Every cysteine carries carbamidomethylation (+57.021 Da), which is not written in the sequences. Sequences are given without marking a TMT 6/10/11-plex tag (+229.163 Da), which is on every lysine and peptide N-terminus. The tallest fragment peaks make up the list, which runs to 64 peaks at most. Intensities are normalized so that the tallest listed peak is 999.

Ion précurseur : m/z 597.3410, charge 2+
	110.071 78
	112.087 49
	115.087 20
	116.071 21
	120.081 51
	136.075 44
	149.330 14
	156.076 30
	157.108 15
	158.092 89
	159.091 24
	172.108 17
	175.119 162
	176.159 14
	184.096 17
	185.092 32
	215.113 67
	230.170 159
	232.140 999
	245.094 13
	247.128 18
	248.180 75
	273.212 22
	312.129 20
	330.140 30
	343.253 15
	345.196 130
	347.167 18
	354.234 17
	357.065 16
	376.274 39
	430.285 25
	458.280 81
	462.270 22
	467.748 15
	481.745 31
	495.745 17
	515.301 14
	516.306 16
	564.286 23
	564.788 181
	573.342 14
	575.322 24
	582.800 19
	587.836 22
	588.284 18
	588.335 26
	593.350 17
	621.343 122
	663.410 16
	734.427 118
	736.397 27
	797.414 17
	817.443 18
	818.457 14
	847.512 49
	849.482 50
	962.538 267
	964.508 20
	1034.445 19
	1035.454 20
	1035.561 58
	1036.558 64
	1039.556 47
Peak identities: y1 at 175.12, y2 at 232.14, y3 at 347.17, y6 at 736.40, y7 at 849.48, b1 at 345.20, b2 at 458.28, b3 at 621.34, b4 at 734.43, b5 at 847.51, b6 at 962.54, y1-H2O at 157.11, y1-NH3 at 158.09, y2-NH3 at 215.11, y3-NH3 at 330.14, a2 at 430.29, a3 at 593.35, p-H2O^2+ at 588.34, immonium R-NH3 at 112.09, immonium Y at 136.08, intact tag at 230.17
Top hit: DLYLLDGR [99%]
Molecular formula: C51[13C]4H89N12[15N]O16
Theoretical neutral mass: 1192.6655 Da
Intensity explained: 67%
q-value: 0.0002
Observed mass: 1192.667 Da

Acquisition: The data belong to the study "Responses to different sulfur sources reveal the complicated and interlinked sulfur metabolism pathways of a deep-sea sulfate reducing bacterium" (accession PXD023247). Sample source (organism): Oceanidesulfovibrio marinus. Sample details: run type: fraction series; strain: CS1; material: cells. The protein sample was treated with trypsin for digestion. These are HCD spectra acquired on Q Exactive Plus.